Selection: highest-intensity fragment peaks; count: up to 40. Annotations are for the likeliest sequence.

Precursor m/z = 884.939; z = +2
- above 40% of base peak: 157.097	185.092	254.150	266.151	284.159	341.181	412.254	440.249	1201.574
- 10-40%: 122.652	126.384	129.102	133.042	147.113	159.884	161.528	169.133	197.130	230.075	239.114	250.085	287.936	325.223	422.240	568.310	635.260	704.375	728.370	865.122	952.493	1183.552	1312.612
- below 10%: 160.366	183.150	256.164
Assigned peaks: y2+ 250.085 | y5+ 635.260 | y10+ 1201.574 | b2+ 185.092 | b3+ 284.159 | b4+ 341.181 | b5+ 440.249 | b6+ 568.310 | y10-H2O+ 1183.552 | y11-NH3+ 1312.612 | b3-H2O+ 266.151 | b5-H2O+ 422.240 | a2+ 157.097 | a3+ 256.164 | a5+ 412.254 | int PV-CO 169.133 | int PV 197.130 | int HT 239.114 | int PVG 254.150 | int PILNEH 704.375 | C(cam) immonium 133.042
ID: SPVGVQPILNEHTFC(cam)A (probable)
Calculated monoisotopic mass: 1767.8614 Da
Explained intensity: 83%
Species: Homo sapiens
Residues whose order the peaks leave open: S1-P2, P7-E11, H12-F14, C15-A16

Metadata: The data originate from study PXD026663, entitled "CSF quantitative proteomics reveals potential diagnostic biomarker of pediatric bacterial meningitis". The sample is from Homo sapiens. Label-free proteomics of cerebrospinal fluid from children with bacterial meningitis, viral meningitis and non-infected hospital controls. The aim is to find proteins that distinguish bacterial meningitis from the other groups as diagnostic biomarkers. The sample: material: cerebrospinal fluid. Peptides were produced with trypsin as the protease. The instrument used was Q Exactive. The peak lists were processed by MaxQuant, which moves fragments of known charge to their 1+ m/z.